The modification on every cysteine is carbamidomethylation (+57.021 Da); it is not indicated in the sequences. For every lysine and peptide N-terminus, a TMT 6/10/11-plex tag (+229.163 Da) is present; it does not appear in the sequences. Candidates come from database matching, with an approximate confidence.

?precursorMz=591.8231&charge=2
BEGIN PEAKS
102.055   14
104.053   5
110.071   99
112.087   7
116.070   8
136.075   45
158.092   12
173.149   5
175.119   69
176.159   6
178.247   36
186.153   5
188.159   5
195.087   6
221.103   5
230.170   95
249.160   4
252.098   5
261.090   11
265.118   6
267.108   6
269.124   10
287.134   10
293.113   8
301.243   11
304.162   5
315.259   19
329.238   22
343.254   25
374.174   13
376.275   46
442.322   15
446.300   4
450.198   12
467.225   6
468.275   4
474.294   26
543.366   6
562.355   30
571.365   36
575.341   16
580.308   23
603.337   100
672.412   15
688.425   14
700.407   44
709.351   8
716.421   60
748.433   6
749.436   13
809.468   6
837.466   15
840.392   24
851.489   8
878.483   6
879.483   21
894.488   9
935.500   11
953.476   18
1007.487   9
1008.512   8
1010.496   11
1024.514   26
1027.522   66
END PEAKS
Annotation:
  175.119 y1
  304.162 y2
  467.225 y3
  580.308 y4
  709.351 y5
  840.392 y6
  343.254 b1
  474.294 b2
  603.337 b3
  716.421 b4
  879.483 b5
  158.092 y1-NH3
  287.134 y2-NH3
  450.198 y3-NH3
  315.259 a1
  446.300 a2
  575.341 a3
  688.425 a4
  851.489 a5
  374.174 int MEL
  102.055 imm E
  104.053 imm M
  112.087 imm R-NH3
  136.075 imm Y
  230.170 tag ion
Ranked matches:
1. LMELYER - very high
Calculated mass: 1181.6317 Da
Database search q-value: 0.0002
Source protein: ATP-binding cassette sub-family F member 2 (ABCF2, Q9UG63)
Protein's organism: Homo sapiens
Neutral mass: 1181.632 Da

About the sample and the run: The sample was sourced from Homo sapiens. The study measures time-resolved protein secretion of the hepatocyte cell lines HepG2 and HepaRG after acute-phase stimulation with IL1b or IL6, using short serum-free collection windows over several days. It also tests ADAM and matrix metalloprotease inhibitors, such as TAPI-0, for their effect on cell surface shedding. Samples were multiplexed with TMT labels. Sample details: material: secretome (cell culture supernatant). Cleavage enzyme: trypsin. The instrument was Q Exactive.